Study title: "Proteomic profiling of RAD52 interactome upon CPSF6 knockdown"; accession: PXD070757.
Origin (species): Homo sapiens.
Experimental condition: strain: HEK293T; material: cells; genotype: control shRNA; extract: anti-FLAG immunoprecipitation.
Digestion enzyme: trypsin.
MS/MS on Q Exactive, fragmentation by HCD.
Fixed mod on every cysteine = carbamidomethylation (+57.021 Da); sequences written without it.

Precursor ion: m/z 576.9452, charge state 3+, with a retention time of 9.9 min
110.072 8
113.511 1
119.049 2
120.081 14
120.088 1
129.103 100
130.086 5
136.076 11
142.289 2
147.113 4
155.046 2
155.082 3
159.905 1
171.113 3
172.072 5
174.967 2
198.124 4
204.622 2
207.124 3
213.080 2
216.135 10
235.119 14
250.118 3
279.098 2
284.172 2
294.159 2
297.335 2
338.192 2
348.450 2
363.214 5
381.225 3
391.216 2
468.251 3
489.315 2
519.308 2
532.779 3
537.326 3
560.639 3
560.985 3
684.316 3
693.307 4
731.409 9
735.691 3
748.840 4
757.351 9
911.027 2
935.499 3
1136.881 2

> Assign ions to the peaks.
147.11,y_1 +K
284.17,y_2 +H
381.23,y_3 +P
537.33,y_4 +R
731.41,y_6 +GH
935.50,y_8 +GF
468.25,y_8++
532.78,y_9++ +E
757.35,y_13++
216.14,b_2 +SK
129.10,y_1-H2O
130.09,y_1-NH3
363.21,y_3-H2O
748.84,y_13-NH3++
198.12,b_2-H2O
110.07,imm(H)
120.08,imm(F)
136.08,imm(Y)

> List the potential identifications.
SKGNYDEGFGHRPHK (high)

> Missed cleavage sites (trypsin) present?
missed=1; after K2.

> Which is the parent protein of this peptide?
LIM domain and actin-binding protein 1 (LIMA1, Q9UHB6), residues 448 to 462.

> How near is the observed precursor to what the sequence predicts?
Using the theoretical m/z of 576.9449, one obtains an error of +0.6 ppm.

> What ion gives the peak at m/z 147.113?
Peak m/z 147.113 -> y_1: the last residue (K), charge 1+.